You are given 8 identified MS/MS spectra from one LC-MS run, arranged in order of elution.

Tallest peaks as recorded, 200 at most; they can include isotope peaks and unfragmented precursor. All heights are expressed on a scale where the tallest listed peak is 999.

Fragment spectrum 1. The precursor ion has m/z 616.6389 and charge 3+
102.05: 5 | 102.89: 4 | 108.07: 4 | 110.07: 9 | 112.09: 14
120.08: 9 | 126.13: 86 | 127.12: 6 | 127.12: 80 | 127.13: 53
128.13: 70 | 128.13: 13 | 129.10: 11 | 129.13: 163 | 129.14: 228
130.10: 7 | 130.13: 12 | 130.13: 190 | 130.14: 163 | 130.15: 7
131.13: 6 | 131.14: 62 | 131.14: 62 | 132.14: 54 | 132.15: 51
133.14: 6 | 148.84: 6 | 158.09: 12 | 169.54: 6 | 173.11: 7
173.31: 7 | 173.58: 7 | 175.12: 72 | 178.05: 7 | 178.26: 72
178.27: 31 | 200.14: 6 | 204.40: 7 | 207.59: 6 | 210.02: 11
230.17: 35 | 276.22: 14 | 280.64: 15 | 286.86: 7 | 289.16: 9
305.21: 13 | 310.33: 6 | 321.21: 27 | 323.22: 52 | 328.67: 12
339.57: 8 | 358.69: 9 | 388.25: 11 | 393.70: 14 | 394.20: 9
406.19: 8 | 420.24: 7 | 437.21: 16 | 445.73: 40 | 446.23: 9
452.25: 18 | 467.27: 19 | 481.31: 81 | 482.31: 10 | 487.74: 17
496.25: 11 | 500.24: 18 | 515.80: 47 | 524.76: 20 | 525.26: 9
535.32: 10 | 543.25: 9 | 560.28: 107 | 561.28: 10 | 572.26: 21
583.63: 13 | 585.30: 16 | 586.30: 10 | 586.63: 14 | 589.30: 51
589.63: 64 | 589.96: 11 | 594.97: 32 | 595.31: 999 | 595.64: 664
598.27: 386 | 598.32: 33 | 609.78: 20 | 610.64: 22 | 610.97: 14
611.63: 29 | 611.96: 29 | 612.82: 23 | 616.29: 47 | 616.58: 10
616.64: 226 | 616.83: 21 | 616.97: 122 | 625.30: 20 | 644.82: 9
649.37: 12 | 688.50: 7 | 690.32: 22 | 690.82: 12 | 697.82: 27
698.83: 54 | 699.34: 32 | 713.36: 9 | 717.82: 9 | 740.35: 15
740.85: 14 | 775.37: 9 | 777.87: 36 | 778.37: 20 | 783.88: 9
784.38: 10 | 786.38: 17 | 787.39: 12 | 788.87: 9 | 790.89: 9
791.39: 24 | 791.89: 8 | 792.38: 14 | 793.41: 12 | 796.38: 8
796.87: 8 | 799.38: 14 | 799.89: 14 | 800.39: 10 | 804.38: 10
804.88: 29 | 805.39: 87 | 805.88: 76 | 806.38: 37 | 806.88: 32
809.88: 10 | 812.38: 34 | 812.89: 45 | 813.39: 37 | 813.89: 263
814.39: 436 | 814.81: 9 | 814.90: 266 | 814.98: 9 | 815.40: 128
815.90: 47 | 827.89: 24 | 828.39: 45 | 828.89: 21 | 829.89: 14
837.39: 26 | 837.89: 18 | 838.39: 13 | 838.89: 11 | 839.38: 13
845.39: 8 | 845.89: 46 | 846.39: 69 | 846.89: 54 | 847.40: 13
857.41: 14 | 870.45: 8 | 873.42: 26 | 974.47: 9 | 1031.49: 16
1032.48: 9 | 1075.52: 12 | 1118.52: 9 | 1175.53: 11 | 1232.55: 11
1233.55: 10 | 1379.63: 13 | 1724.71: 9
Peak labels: y1 +R 175.12; y2 +N 289.16; y5 +PSS 560.28; y5^2 280.64; y6^2 +R 358.69; y8^2 +SS 445.73; y9^2 +T 496.25; y10^2 +G 524.76; y13^2 +GGS 625.30; y14^2 +F 698.83; b1 +[TMTpro]-M[Oxidation] 452.25; b4 +FGG 713.36; b6 +SG 857.41; b10^2 644.82; b14^2 837.39; y1-NH3 158.09; y5-NH3 543.25; y7-NH3 786.38; y7-NH3^2 393.70; y8-NH3 873.42; y8-NH3^2 437.21; y9-NH3 974.47; y9-NH3^2 487.74; y10-NH3 1031.49; y11-NH3 1118.52; y12-NH3 1175.53; y13-NH3 1232.55; y14-NH3 1379.63; y14-NH3^2 690.32; b2-CH4SO 535.32; b4-CH4SO 649.37; b14-H2O^2 828.39; p-CH4SO^3 595.31; p-H2O^3 610.64; p^3 616.64; Imm-R-NH3 112.09; Imm-F 120.08; whole tag 305.21; tag reporter 126.13; tag reporter 127.12; tag reporter 127.12; tag reporter 127.13; tag reporter 128.13; tag reporter 128.13; tag reporter 129.13; tag reporter 129.14; tag reporter 130.13; tag reporter 130.13; tag reporter 130.14; tag reporter 130.15; tag reporter 131.13; tag reporter 131.14; tag reporter 131.14; tag reporter 132.14; tag reporter 132.15; tag reporter 133.14; y7-NH3^2 M+1 394.20; y8^2 M+1 446.23; y10^2 M+1 525.26; y5 M+1 561.28; p-CH4SO^3 M+1 595.64; p-H2O^3 M+1 610.97; p^3 M+1 616.97; y14-NH3^2 M+1 690.82; y14^2 M+1 699.34; y7-NH3 M+1 787.39; b14-H2O^2 M+1 828.89; b14^2 M+1 837.89; b14^2 M+2 838.39; b14^2 M+3 838.89; y13-NH3 M+1 1233.55
Candidate: [TMTpro]-M[Oxidation]FGGSGTSSRPSSNR
ID confidence: 99%
Share of listed intensity explained: 55%
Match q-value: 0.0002
Species: Mus musculus
Order not fixed by the main ion series: P11-S13

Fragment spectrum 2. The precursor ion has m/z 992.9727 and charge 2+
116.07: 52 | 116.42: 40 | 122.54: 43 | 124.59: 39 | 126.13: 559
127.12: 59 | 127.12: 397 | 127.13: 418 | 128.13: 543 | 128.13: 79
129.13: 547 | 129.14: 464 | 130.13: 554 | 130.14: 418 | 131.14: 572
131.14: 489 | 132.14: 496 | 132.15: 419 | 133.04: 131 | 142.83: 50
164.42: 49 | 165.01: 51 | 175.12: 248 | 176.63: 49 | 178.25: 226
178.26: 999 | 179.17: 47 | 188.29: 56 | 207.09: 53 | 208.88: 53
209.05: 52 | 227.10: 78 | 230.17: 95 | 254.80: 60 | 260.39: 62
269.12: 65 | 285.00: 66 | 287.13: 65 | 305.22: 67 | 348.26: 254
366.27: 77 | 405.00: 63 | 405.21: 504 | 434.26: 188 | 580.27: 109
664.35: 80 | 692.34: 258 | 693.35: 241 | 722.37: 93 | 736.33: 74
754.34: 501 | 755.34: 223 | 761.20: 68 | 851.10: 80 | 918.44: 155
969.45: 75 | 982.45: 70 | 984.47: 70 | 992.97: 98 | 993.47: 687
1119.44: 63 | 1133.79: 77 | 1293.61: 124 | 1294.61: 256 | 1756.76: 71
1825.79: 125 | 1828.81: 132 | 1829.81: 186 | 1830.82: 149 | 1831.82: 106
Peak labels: y1 +R 175.12; y3 +TE 405.21; y6 +SFD 754.34; y11 1293.61; b1 +[TMTpro]-E 434.26; b3 +EE 692.34; b5 +PE 918.44; y2-NH3 287.13; y6-H2O 736.33; a3 664.35; p^2 992.97; whole tag 305.22; tag reporter 126.13; tag reporter 127.12; tag reporter 127.12; tag reporter 127.13; tag reporter 128.13; tag reporter 128.13; tag reporter 129.13; tag reporter 129.14; tag reporter 130.13; tag reporter 130.14; tag reporter 131.14; tag reporter 131.14; tag reporter 132.14; tag reporter 132.15; y6 M+1 755.34
Candidate: [TMTpro]-EEEPEVVDSFDTER
ID confidence: 90%
Share of listed intensity explained: 61%
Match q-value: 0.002
Species: Mus musculus
Order not fixed by the main ion series: P4-E5, V6-D8, S9-D11, T12-E13

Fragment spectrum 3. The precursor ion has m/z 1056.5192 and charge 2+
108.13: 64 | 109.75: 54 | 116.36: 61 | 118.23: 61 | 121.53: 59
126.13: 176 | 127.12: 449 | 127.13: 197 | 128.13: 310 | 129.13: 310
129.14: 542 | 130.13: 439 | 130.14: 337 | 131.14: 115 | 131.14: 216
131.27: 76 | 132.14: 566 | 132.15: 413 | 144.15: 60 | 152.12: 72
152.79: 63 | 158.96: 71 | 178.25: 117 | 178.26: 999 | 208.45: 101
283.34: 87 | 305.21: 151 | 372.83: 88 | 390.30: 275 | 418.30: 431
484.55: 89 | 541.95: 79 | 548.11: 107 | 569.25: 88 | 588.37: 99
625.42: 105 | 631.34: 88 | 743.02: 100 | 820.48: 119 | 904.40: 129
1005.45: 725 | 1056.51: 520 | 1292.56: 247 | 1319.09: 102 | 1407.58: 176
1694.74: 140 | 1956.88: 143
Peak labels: y4 569.25; y7 +ATY 904.40; y8 +T 1005.45; y11 +TAD 1292.56; y12 +D 1407.58; y15 +TSV 1694.74; b1 +[TMTpro]-I 418.30; b5 820.48; b3-H2O 588.37; a1 390.30; whole tag 305.21; tag reporter 126.13; tag reporter 127.12; tag reporter 127.13; tag reporter 128.13; tag reporter 129.13; tag reporter 129.14; tag reporter 130.13; tag reporter 130.14; tag reporter 131.14; tag reporter 131.14; tag reporter 132.14; tag reporter 132.15
Candidate: [TMTpro]-ITSVDTADTATYYC[Carbamidomethyl]AR
ID confidence: 90%
Share of listed intensity explained: 66%
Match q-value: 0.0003
Species: Mus musculus
Order not fixed by the main ion series: T2-V4, T6-D8, A10-Y12, Y13-R16

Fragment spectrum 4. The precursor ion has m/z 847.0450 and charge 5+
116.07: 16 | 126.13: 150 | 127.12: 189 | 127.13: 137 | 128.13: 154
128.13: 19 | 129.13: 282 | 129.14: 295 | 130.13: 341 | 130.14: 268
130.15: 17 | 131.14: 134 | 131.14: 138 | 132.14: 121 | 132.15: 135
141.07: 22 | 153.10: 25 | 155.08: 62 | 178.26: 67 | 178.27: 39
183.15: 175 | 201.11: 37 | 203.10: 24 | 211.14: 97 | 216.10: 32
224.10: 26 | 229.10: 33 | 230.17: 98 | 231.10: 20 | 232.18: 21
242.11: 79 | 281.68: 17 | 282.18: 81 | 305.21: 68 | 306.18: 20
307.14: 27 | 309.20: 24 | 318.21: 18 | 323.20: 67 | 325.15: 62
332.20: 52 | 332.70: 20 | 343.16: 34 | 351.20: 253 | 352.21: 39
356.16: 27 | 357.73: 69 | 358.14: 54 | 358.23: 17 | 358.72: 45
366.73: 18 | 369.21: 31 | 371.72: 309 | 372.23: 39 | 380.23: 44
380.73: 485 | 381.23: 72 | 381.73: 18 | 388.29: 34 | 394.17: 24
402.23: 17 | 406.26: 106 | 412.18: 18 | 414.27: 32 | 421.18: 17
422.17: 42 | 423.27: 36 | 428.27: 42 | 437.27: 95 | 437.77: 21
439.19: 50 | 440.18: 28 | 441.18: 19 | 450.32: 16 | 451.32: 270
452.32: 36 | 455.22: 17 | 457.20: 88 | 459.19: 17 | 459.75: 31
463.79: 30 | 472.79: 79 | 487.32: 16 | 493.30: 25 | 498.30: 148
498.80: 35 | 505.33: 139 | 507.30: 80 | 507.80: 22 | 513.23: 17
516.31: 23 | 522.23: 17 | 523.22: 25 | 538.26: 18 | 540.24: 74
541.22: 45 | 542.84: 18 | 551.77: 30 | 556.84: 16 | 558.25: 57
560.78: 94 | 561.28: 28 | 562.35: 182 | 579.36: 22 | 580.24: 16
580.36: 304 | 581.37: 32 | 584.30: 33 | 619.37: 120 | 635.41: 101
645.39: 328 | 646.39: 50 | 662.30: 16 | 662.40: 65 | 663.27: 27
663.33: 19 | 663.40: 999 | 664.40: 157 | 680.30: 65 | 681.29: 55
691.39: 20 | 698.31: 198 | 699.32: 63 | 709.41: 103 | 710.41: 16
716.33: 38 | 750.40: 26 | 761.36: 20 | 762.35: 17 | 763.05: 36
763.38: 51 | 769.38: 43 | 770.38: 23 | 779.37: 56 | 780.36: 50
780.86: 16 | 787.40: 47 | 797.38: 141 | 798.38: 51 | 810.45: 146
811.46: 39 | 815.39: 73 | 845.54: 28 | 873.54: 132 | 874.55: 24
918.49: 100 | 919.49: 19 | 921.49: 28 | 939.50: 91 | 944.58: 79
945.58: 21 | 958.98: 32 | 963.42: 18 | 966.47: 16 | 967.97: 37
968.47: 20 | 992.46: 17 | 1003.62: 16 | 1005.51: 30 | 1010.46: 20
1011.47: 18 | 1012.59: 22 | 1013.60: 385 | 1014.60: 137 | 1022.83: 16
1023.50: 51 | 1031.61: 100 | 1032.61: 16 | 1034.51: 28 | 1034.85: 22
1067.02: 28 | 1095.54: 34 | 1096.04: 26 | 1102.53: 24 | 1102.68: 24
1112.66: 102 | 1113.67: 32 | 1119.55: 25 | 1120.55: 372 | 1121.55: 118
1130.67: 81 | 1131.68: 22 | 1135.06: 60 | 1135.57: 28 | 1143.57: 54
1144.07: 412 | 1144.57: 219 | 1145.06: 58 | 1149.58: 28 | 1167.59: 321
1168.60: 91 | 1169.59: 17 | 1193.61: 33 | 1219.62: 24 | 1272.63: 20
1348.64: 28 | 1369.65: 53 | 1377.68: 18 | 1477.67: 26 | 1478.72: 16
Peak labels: y1 +K[TMTpro] 451.32; y2 +E 580.36; y3 +E 709.41; y4 +T 810.45; y5 +E 939.50; y7 +PM 1167.59; y7^2 584.30; y9 +SD 1369.65; y13^2 1067.02; y14^2 +G 1095.54; y15^2 +P 1144.07; y15^3 763.05; y16^2 +V 1193.61; y18^2 +GT 1272.63; y24^3 1034.51; b1 +[TMTpro]-T 406.26; b2 +V 505.33; b3 +G 562.35; b4 +T 663.40; b6 +PI 873.54; b7 +A 944.58; b8 +S 1031.61; b9 +V 1130.67; y2-H2O^2 281.68; y3-H2O 691.39; y5-H2O 921.49; y7-H2O 1149.58; y15-H2O^2 1135.06; b2-H2O 487.32; b4-H2O 645.39; b8-H2O 1013.60; b9-H2O 1112.66; a4 635.41; a6 845.54; a9 1102.68; PG internal 155.08; PI-CO internal 183.15; PM-CO internal 201.11; ET-CO internal 203.10; PI internal 211.14; TN internal 216.10; PGS-H2O internal 224.10; PM internal 229.10; ET internal 231.10; PGS internal 242.11; PIA internal 282.18; PGST internal 343.16; PME internal 358.14; GTPI internal 369.21; PGSTN internal 457.20; PMET internal 459.19; PGSTNT internal 558.25; K[TMTpro]DSD internal 750.40; PGSEK[TMTpro]D internal 918.49; whole tag 305.21; tag reporter 126.13; tag reporter 127.12; tag reporter 127.13; tag reporter 128.13; tag reporter 128.13; tag reporter 129.13; tag reporter 129.14; tag reporter 130.13; tag reporter 130.14; tag reporter 130.15; tag reporter 131.14; tag reporter 131.14; tag reporter 132.14; tag reporter 132.15; y1 M+1 452.32; y2 M+1 581.37; b4-H2O M+1 646.39; b4 M+1 664.40; y3 M+1 710.41; y15^3 M+1 763.38; y4 M+1 811.46; b6 M+1 874.55; PGSEK[TMTpro]D internal M+1 919.49; b7 M+1 945.58; b8-H2O M+1 1014.60; b8 M+1 1032.61; y24^3 M+1 1034.85; y14^2 M+1 1096.04; b9-H2O M+1 1113.67; b9 M+1 1131.68; y15-H2O^2 M+1 1135.57; y15^2 M+1 1144.57; y15^2 M+2 1145.06; y7 M+1 1168.60; y7 M+2 1169.59
Candidate: [TMTpro]-TVGTPIASVPGSTNTGTVPGSEK[TMTpro]DSDPMETEEK[TMTpro]
ID confidence: 99%
Share of listed intensity explained: 63%
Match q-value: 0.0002
Species: Mus musculus
Order not fixed by the main ion series: P5-I6, P10-T15, G16-T17, S21-D24, S25-D26, P27-M28

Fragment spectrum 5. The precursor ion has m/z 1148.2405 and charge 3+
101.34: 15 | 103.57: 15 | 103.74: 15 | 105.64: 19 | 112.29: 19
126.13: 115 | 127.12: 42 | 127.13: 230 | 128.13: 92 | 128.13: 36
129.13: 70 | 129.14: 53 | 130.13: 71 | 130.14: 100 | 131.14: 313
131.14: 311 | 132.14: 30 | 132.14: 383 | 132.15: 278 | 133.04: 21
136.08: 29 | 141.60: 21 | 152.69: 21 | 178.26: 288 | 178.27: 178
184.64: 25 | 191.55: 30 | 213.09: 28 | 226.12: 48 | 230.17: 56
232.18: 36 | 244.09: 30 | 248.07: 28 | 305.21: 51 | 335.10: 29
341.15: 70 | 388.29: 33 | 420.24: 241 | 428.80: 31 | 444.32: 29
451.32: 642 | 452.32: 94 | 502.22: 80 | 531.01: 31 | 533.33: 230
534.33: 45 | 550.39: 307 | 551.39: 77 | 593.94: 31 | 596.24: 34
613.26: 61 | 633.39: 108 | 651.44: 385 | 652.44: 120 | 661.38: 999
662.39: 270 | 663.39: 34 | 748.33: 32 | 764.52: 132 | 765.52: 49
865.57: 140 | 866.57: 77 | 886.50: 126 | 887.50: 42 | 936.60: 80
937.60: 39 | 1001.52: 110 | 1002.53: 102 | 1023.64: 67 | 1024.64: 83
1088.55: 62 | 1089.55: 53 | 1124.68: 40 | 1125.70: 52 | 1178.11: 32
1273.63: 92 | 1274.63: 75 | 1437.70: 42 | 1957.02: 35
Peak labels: y1 +K[TMTpro] 451.32; y2 +V 550.39; y3 +T 651.44; y4 +L 764.52; y5 +T 865.57; y6 +A 936.60; y7 +S 1023.64; y8 +T 1124.68; b1 +[TMTpro]-D 420.24; b2 +L 533.33; b3 +Q 661.38; b5 +PQ 886.50; b6 +D 1001.52; b7 +S 1088.55; b9 +GQ 1273.63; a3 633.39; QP internal 226.12; QD internal 244.09; SC[Carbamidomethyl] internal 248.07; SC[Carbamidomethyl]S internal 335.10; PQD internal 341.15; PQDSGQ internal 613.26; Imm-C(cam) 133.04; Imm-Y 136.08; whole tag 305.21; tag reporter 126.13; tag reporter 127.12; tag reporter 127.13; tag reporter 128.13; tag reporter 128.13; tag reporter 129.13; tag reporter 129.14; tag reporter 130.13; tag reporter 130.14; tag reporter 131.14; tag reporter 131.14; tag reporter 132.14; tag reporter 132.14; tag reporter 132.15; y1 M+1 452.32; b2 M+1 534.33; y2 M+1 551.39; y3 M+1 652.44; b3 M+1 662.39; b3 M+2 663.39; y4 M+1 765.52; y5 M+1 866.57; b5 M+1 887.50; y6 M+1 937.60; b6 M+1 1002.53; y7 M+1 1024.64; b7 M+1 1089.55; y8 M+1 1125.70; b9 M+1 1274.63
Candidate: [TMTpro]-DLQPQDSGQYSC[Carbamidomethyl]SFGDQTTSATLTVK[TMTpro]
ID confidence: 99%
Share of listed intensity explained: 86%
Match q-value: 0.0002
Species: Mus musculus
Order not fixed by the main ion series: P4-Q5, G8-Q9, Y10-T18

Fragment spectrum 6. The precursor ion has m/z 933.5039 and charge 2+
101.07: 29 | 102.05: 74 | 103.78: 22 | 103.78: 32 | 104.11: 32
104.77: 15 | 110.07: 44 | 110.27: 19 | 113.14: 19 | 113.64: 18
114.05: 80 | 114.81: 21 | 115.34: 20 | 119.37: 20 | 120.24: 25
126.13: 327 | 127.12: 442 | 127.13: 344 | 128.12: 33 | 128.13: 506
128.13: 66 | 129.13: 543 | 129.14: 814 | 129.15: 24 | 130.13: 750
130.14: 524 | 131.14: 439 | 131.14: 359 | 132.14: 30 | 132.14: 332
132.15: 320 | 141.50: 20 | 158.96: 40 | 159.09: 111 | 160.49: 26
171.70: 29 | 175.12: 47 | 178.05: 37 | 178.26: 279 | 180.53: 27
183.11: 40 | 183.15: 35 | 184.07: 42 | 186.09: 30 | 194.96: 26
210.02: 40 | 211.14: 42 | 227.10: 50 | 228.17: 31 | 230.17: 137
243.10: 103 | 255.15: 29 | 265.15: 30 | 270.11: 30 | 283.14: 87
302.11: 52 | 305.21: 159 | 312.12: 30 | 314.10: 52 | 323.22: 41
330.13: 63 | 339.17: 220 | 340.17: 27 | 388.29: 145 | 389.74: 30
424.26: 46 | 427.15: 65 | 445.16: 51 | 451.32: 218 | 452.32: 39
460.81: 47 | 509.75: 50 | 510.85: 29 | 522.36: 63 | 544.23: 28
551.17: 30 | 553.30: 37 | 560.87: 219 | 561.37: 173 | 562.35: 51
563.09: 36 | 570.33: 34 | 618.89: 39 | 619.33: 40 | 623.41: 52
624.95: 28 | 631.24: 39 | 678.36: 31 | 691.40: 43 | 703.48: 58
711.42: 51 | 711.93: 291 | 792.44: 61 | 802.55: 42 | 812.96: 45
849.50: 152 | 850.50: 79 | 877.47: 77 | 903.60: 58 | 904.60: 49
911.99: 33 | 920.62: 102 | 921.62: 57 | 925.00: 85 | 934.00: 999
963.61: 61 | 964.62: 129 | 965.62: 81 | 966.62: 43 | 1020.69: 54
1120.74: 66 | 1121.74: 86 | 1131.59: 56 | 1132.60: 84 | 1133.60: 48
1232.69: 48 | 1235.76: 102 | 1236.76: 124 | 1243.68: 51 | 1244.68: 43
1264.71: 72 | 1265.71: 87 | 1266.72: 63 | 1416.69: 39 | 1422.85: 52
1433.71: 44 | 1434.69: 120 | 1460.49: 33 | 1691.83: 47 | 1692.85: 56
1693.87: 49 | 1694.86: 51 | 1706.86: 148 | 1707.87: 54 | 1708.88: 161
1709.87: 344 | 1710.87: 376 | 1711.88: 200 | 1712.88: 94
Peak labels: y1 +K[TMTpro] 451.32; y5 920.62; y7 +TV 1120.74; y7^2 560.87; y8 +D 1235.76; y9^2 +W 711.42; b1 +[Acetyl]-A 114.05; b2 +E 243.10; b3 +S 330.13; b4 +D 445.16; b5 +W 631.24; y3-NH3 703.48; y4-NH3 802.55; y5-NH3 903.60; b3-H2O 312.12; b4-H2O 427.15; Imm-E 102.05; Imm-W 159.09; whole tag 305.21; tag reporter 126.13; tag reporter 127.12; tag reporter 127.13; tag reporter 128.12; tag reporter 128.13; tag reporter 128.13; tag reporter 129.13; tag reporter 129.14; tag reporter 129.15; tag reporter 130.13; tag reporter 130.14; tag reporter 131.14; tag reporter 131.14; tag reporter 132.14; tag reporter 132.14; tag reporter 132.15; y1 M+1 452.32; y7^2 M+1 561.37; y5-NH3 M+1 904.60; y5 M+1 921.62; y7 M+1 1121.74; y8 M+1 1236.76
Candidate: [Acetyl]-AESDWDTVTVLRK[TMTpro]
ID confidence: 99%
Share of listed intensity explained: 52%
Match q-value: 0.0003
Species: Mus musculus
Order not fixed by the main ion series: T7-V8, T9-R12

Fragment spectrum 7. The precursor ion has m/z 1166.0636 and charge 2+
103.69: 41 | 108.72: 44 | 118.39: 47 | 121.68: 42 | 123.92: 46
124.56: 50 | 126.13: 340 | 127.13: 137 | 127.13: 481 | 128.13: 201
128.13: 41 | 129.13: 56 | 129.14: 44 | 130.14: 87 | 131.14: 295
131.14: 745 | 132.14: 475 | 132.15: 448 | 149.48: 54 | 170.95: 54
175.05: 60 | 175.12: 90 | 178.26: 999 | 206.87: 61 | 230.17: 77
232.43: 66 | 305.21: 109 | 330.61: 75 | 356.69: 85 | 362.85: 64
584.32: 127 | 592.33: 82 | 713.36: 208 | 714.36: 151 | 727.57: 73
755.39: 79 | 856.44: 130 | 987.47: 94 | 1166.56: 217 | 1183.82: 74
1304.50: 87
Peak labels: y1 +R 175.12; y4 +YVF 584.32; y5 +E 713.36; b3 +[TMTpro]-GTE 592.33; b4 +Y 755.39; b5 +T 856.44; b6 +M 987.47; whole tag 305.21; tag reporter 126.13; tag reporter 127.13; tag reporter 127.13; tag reporter 128.13; tag reporter 128.13; tag reporter 129.13; tag reporter 129.14; tag reporter 130.14; tag reporter 131.14; tag reporter 131.14; tag reporter 132.14; tag reporter 132.15; y5 M+1 714.36
Candidate: [TMTpro]-GTEYTMSGLTTGDEYVFR
ID confidence: 90%
Share of listed intensity explained: 66%
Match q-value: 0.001
Species: Mus musculus
Order not fixed by the main ion series: G1-E3, S7-D13, Y15-F17

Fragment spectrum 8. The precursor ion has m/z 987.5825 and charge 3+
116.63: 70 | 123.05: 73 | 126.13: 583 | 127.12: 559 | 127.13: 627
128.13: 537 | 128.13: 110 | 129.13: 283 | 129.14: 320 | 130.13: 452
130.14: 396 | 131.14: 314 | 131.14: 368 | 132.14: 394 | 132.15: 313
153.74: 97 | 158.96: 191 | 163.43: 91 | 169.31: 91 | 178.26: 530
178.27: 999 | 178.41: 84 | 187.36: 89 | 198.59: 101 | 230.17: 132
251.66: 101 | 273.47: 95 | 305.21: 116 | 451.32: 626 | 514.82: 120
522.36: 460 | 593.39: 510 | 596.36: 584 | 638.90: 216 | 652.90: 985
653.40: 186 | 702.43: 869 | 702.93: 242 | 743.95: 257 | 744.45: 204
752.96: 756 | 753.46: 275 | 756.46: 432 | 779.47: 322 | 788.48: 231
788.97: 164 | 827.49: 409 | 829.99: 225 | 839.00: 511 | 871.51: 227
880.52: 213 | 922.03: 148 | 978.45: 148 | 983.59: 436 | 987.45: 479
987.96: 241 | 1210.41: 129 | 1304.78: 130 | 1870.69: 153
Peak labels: y1 +K[TMTpro] 451.32; y2 +A 522.36; y3 +A 593.39; y4 +Y 756.46; y5 +A 827.49; y7 +GV 983.59; b4^2 514.82; b5^2 +Y 596.36; b6 +L 1304.78; b6^2 652.90; b7^2 +V 702.43; b8^2 +T 752.96; b9^2 +A 788.48; b10^2 +T 839.00; b8-H2O^2 743.95; b9-H2O^2 779.47; b10-H2O^2 829.99; b11-H2O^2 880.52; whole tag 305.21; tag reporter 126.13; tag reporter 127.12; tag reporter 127.13; tag reporter 128.13; tag reporter 128.13; tag reporter 129.13; tag reporter 129.14; tag reporter 130.13; tag reporter 130.14; tag reporter 131.14; tag reporter 131.14; tag reporter 132.14; tag reporter 132.15; b6^2 M+1 653.40; b7^2 M+1 702.93; b8-H2O^2 M+1 744.45; b8^2 M+1 753.46; b9^2 M+1 788.97
Candidate: [TMTpro]-K[TMTpro]GFSYLVTATTTVGVAYAAK[TMTpro]
ID confidence: 99%
Share of listed intensity explained: 76%
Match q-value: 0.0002
Species: Mus musculus
Order not fixed by the main ion series: K1-S4, T11-V13, G14-V15

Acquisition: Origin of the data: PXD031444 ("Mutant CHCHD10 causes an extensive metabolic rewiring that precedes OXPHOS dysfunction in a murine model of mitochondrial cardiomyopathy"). The sample was taken from Mus musculus. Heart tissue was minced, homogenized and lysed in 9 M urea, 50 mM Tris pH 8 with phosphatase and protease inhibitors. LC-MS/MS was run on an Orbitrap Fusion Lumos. Recorded for this sample: material: heart. The digestion used trypsin. MS instrument: Orbitrap Fusion Lumos | fragmentation: HCD.